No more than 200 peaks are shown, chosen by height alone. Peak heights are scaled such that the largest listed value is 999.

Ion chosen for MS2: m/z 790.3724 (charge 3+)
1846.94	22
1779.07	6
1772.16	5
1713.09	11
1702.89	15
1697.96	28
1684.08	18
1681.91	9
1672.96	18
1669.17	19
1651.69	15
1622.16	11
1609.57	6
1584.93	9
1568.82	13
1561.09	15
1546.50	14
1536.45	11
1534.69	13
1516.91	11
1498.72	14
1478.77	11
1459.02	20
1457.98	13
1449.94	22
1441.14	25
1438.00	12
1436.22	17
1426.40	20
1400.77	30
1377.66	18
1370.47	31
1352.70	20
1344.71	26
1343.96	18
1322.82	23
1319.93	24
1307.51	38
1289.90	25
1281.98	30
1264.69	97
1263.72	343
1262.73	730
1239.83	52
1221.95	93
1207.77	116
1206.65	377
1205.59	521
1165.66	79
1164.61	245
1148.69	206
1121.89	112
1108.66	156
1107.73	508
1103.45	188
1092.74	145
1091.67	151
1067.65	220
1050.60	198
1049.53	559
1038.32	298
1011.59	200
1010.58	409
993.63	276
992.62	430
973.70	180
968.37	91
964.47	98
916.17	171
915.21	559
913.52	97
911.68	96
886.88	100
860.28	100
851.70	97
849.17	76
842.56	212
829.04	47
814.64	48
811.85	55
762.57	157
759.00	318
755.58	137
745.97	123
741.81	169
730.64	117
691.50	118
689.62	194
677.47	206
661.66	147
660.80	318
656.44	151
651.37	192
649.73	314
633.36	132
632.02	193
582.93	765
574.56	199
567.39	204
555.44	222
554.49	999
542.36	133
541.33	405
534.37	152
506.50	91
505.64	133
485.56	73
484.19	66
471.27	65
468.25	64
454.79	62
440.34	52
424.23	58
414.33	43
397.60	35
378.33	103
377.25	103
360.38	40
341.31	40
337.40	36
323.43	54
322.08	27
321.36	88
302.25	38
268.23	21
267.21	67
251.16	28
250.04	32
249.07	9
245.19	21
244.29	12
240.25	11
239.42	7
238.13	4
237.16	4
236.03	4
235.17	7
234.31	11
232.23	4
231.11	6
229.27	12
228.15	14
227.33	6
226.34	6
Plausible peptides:
#1 FFEARPED[Carbamidomethyl]VNPPKEDYGSSK - very low
#2 FFEARPE[Carbamidomethyl]DVNPPKEDYGSSK - very low
Neutral mass: 2368.095 Da
Matched peaks under the best match:
| m/z | ion |
|---|---|
| 267.21 | a2 |
| 321.36 | y3 |
| 360.38 | y4-H2O |
| 378.33 | y4 |
| 424.23 | b3 |
| 541.33 | y5 |
| 542.36 | y5 isotope |
| 554.49 | y10^2 |
| 632.02 | b10^2 |
| 633.36 | b5-H2O |
| 649.73 | y17^3 |
| 651.37 | b5 |
| 656.44 | y6 |
| 660.80 | y12^2 |
| 741.81 | y19^3 or b19^3 |
| 860.28 | y15^2 |
| 913.52 | y8 |
| 915.21 | b15^2 |
| 973.70 | y17^2 |
| 992.62 | y9-H2O |
| 993.63 | y9-H2O isotope |
| 1010.58 | y9 |
| 1011.59 | y9 isotope |
| 1038.32 | y18^2 |
| 1049.53 | b8 |
| 1050.60 | b8 isotope |
| 1107.73 | y10 |
| 1108.66 | y10 isotope |
| 1148.69 | b9 |
| 1262.73 | b10 |
| 1263.72 | b10 isotope |
| 1584.93 | b13 |

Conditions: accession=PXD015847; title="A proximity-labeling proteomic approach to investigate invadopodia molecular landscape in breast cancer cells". Sampled organism(s): Homo sapiens. Conditions of this sample: strain: MDA-MB-231; material: cells; extract: avidin pulldown of biotinylated proteins. For digestion, trypsin was used. The measurements were made on LTQ Orbitrap Velos. Fragment m/z values are accurate only to about 0.5.